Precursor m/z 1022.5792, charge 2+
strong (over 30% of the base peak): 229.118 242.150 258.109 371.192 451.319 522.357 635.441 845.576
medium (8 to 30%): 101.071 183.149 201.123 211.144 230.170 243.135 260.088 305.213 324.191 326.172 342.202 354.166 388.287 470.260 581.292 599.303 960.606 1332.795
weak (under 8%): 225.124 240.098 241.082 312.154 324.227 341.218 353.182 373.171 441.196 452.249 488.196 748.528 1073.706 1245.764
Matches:
  EVLQELSGDLDPIIAK[TMTpro] (confident, 99%)
Chemical formula: C85[13C]7H155N19[15N]2O30
Bond coverage: 10 of 15
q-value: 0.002
Observed mass: 2043.144 Da
Stretches of unproven order: E1-V2, L6-L10
Assignments: 101.071 [imm Q], 183.149 [internal PI-CO], 201.123 [a2+], 211.144 [internal PI], 225.124 [internal EL-H2O], 229.118 [b2+], 240.098 [internal QE-H2O], 242.150 [internal LQ], 243.135 [internal EL], 258.109 [internal QE], 260.088 [internal SGD], 305.213 [tag ion], 324.191 [b3-H2O+], 324.227 [internal PII], 326.172 [internal LDP], 341.218 [internal VLQ], 342.202 [b3+], 353.182 [internal LQE-H2O], 371.192 [internal LQE], 373.171 [internal LSGD], 441.196 [internal DLDP], 451.319 [y1+], 452.249 [b4-H2O+], 470.260 [b4+], 522.357 [y2+], 581.292 [b5-H2O+], 599.303 [b5+], 635.441 [y3+], 748.528 [y4+], 845.576 [y5+], 960.606 [y6+]

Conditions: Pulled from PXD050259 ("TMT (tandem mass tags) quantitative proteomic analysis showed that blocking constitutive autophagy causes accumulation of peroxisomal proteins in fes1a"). Sample source (organism): Arabidopsis thaliana. Nine-day-old seedlings were lysed in SDT buffer, digested with trypsin by FASP, and 100 µg peptides per sample were TMT-labelled. The pooled peptides were fractionated and analysed by LC-MS/MS on a Q Exactive HF. Peptides were produced with trypsin as the protease. Peptides were fragmented with HCD and the spectra were recorded on Q Exactive HF.